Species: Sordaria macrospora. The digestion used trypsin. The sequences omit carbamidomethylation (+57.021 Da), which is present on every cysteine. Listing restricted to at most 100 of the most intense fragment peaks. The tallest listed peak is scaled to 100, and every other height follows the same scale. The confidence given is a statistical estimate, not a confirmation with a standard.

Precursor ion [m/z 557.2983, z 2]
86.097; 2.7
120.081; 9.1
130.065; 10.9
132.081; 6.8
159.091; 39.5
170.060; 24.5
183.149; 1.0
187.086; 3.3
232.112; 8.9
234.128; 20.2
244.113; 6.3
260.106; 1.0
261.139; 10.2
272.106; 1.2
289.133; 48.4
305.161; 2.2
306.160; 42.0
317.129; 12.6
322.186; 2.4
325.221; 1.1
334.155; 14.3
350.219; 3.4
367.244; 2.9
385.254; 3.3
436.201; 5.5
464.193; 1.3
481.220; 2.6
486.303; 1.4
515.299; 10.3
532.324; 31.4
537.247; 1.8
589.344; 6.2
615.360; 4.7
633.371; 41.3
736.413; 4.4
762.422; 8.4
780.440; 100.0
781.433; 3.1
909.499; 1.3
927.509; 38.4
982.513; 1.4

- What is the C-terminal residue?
  It is phenylalanine (F).

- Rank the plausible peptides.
  WFFTPLRF
Estimated confidence: 0.99

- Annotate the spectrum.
  86.097 -> imm(L/I), 120.081 -> imm(F), 159.091 -> imm(W), 305.161 -> y2-17, 306.160 -> a2, 322.186 -> y2, 334.155 -> b2, 367.244 -> int PLR, 481.220 -> b3, 515.299 -> y4-17, 532.324 -> y4, 615.360 -> y5-18, 633.371 -> y5, 762.422 -> y6-18, 780.440 -> y6, 909.499 -> y7-18, 927.509 -> y7

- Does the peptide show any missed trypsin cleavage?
  1 skipped, after R7.

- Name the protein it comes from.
  60S ribosomal protein L27 (SMACR_02509, A0A8S8ZN93), residues 128 to 135.